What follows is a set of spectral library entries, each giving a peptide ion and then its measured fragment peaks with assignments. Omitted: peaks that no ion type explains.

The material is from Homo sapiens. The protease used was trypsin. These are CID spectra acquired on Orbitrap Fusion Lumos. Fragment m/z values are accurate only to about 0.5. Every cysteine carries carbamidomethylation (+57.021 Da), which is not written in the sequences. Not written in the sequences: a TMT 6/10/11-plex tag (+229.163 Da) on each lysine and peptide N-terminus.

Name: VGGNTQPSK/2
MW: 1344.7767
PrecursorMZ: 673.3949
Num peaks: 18
301.18 5 a(1)
329.18 17 b(1)
376.19 17 y(1)
386.21 5 b(2)
543.30 9 y(3)-17
557.37 14 b(4)
560.32 89 y(3)
561.23 7 y(3)+i
658.31 23 b(5)
664.63 100 prec-18^2
688.47 8 y(4)
758.43 9 a(6)
786.48 53 b(6)
789.49 11 y(5)
903.56 4 y(6)
960.53 7 y(7)
970.51 9 b(8)
1017.58 41 y(8)
Match probability: 99%

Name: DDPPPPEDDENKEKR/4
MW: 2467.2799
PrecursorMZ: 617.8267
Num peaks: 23
266.71 3 y(2)^2
345.25 3 b(1)
459.56 12 y(7)^3
460.26 56 b(2)
461.14 10 b(2)+i
498.10 10 y(8)^3
557.27 15 b(3)
558.33 4 b(3)+i
573.44 3 y(10)^3
605.94 22 y(11)^3
638.25 23 y(12)^3
670.61 100 y(13)^3
689.17 4 y(7)^2
746.72 3 y(8)^2
811.14 3 y(9)^2
859.72 40 y(10)^2
908.20 36 y(11)^2
956.80 5 y(12)^2
969.24 3 b(13)^2
977.49 2 b(7)
1092.54 2 b(8)
1207.52 2 b(9)
1208.47 1 b(9)+i
Match probability: 99%